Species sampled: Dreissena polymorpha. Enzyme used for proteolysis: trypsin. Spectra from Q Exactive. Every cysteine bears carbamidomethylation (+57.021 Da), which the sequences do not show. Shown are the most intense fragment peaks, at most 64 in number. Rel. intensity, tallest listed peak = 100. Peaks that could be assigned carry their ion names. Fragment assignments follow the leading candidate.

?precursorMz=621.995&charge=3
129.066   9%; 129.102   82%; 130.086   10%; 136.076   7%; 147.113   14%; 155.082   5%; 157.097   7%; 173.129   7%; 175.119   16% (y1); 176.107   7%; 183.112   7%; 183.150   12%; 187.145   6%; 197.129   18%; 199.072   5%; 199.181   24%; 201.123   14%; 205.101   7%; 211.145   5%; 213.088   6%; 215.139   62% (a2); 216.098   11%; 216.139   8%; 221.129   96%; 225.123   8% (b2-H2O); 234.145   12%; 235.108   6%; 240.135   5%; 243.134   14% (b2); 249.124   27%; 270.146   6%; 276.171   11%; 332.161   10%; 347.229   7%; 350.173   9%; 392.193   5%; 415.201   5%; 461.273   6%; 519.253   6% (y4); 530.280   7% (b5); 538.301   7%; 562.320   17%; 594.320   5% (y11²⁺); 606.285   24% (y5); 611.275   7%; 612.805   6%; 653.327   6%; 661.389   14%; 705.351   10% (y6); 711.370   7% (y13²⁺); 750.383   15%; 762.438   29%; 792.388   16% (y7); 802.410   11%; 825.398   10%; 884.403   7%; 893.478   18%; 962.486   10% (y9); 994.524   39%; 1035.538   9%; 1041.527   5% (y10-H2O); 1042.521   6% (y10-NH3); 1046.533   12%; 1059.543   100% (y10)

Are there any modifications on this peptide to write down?
Modifications to report: none.

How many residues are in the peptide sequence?
It has 17 residues.

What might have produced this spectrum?
EILSSFKPGLSVSSQER, good, 90%
Another precursor seems to contribute: TFTMTVTNSLK [z=2] - y1 (147.11) | b2 (249.12) | y3 (347.23) | b3 (350.17) | y4 (461.27) | y5 (562.32) | y6 (661.39) | y7 (762.44) | y8 (893.48) | y9 (994.52)